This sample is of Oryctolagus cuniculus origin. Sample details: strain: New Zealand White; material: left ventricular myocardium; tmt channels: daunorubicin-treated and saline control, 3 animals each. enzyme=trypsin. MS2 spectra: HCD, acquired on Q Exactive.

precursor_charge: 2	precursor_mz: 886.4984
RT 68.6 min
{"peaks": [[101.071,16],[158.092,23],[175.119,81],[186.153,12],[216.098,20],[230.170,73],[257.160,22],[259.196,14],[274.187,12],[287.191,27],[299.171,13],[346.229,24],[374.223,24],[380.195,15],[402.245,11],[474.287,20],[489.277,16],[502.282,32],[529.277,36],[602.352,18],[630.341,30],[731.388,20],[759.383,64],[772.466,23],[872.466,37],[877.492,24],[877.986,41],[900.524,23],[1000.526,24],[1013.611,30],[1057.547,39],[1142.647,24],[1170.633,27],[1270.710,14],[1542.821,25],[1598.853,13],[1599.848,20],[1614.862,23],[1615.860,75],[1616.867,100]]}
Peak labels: 175.119 [y(1) +R], 274.187 [y(2) +V], 402.245 [y(3) +Q], 489.277 [y(4) +S], 772.466 [y(7) +GLL], 900.524 [y(8) +Q], 1013.611 [y(9) +L], 1142.647 [y(10) +E], 1270.710 [y(11) +Q], 287.191 [b(1) +(tmt)-G], 374.223 [b(2) +S], 502.282 [b(3) +Q], 630.341 [b(4) +Q], 759.383 [b(5) +E], 872.466 [b(6) +L], 1000.526 [b(7) +Q], 1057.547 [b(8) +G], 1170.633 [b(9) +L], 158.092 [y(1)-NH3], 257.160 [y(2)-NH3], 259.196 [a(1)], 346.229 [a(2)], 474.287 [a(3)], 731.388 [a(5)], 877.492 [precursor-H2O++], 877.986 [precursor-NH3++], 216.098 [internal-SQ], 299.171 [internal-LQG], 101.071 [immonium Q], 230.170 [cleaved tag]
Sequence: (tmt)-GSQQELQGLLSQVR - 99%
Modifications: a TMT 6/10/11-plex tag on the N-terminus; Molecular formula: C72[13C]4H131N22[15N]O25; Theoretical neutral mass: 1770.9791 Da; Matched intensity: 72%; Bonds covered: 13 of 13; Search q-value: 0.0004; Protein: Xin actin binding repeat containing 1 (XIRP1, G1U037); Precursor neutral mass: 1770.982 Da; Residues whose order the peaks leave open: none